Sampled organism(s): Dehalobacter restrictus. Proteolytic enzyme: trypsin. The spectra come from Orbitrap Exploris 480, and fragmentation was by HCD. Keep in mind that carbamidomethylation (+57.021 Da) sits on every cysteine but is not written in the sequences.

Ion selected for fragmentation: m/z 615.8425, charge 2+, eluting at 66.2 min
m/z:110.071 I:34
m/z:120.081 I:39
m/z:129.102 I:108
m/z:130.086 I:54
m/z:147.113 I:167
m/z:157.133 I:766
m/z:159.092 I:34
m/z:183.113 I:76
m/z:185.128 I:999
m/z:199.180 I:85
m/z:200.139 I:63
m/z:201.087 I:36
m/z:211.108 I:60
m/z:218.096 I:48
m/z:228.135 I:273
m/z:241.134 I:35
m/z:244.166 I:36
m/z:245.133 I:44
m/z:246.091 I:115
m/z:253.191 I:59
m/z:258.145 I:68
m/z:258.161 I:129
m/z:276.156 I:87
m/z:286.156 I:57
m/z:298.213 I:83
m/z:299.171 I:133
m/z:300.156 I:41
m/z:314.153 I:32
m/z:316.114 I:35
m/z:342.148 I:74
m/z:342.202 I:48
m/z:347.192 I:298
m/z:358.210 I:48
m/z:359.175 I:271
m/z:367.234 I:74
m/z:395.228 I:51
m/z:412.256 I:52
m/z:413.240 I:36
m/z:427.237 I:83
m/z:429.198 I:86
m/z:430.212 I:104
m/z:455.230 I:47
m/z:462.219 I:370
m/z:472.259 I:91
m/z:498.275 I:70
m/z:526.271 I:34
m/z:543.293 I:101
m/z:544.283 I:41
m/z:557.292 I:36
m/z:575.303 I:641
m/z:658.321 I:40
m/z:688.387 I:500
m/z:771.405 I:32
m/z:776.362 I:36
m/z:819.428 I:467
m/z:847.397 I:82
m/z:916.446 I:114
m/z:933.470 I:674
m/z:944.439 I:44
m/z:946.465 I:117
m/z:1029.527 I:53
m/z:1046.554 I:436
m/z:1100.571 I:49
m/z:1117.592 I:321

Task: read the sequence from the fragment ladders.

The precursor's neutral mass is 1229.670 Da, given m/z 615.8425 and charge 2+.

y ions read from the C-terminal end; the starting point is water plus a proton (19.018):
y1 147.113: +128.095 = K
y2 276.156: +129.043 = E
y3 347.192: +71.036 = A
y4 462.219: +115.027 = D
y5 575.303: +113.084 = L/I
y6 688.387: +113.084 = L/I
y7 819.428: +131.041 = M
y8 933.470: +114.042 = N
y9 1046.554: +113.084 = L/I
y10 1117.592: +71.038 = A
The last y ion falls 113.09 short of MH+, which corresponds to L/I

b ladder, read from the N-terminal end, beginning with a proton (1.007):
b2 185.128: +184.121 = a gap (could be A + L/I, in either order)
b3 298.213: +113.085 = L/I
b4 412.256: +114.043 = N
b5 543.293: +131.037 = M

Answer: the peptide is IALNMILDAEK, with calculated mass 1229.669 Da. Telling L from I takes more than these masses.

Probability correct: 0.99
Assignments:
147.113  y1
276.156  y2
347.192  y3
462.219  y4
575.303  y5
688.387  y6
819.428  y7
933.470  y8
1046.554  y9
1117.592  y10
185.128  b2
298.213  b3
412.256  b4
543.293  b5
129.102  y1-H2O
130.086  y1-NH3
258.145  y2-H2O
557.292  y5-H2O
916.446  y8-NH3
1029.527  y9-NH3
1100.571  y10-NH3
395.228  b4-NH3
526.271  b5-NH3
157.133  a2
200.139  internal-LN-CO
201.087  internal-AE
218.096  internal-NM-CO
228.135  internal-LN
245.133  internal-MI
246.091  internal-NM
299.171  internal-ALN
300.156  internal-LDA
316.114  internal-DAE
342.202  internal-ILD
359.175  internal-LNM
413.240  internal-ILDA
429.198  internal-LDAE
430.212  internal-ALNM
472.259  internal-LNMI